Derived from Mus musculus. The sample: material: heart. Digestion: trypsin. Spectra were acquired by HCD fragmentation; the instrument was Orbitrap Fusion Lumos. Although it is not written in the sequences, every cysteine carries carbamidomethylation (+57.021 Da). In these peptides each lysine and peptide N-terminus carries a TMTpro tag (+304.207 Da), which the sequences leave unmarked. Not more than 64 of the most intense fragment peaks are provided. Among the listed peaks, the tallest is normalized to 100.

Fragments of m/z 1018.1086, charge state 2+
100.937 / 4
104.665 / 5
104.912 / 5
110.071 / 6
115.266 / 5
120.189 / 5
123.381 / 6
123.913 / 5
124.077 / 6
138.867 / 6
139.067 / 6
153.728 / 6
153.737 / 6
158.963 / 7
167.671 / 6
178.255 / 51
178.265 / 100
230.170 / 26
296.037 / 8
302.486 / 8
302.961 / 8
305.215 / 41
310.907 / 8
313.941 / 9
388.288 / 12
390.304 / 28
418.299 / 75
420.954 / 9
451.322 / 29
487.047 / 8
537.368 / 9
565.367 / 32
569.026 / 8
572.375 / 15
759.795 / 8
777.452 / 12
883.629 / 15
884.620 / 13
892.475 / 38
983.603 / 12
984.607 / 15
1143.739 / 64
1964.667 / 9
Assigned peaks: 451.322 = y(1), 883.629 = y(2), 1143.739 = y(4), 572.375 = y(4)++, 418.299 = b(1), 565.367 = b(2), 777.452 = b(4), 892.475 = b(5), 390.304 = a(1), 537.368 = a(2), 305.215 = intact tag
Best match: LFPDDPYKK (confident)
Modifications: only the fixed ones
Elemental formula: C78[13C]21H154N14[15N]6O24
Bond coverage: 6 of 8
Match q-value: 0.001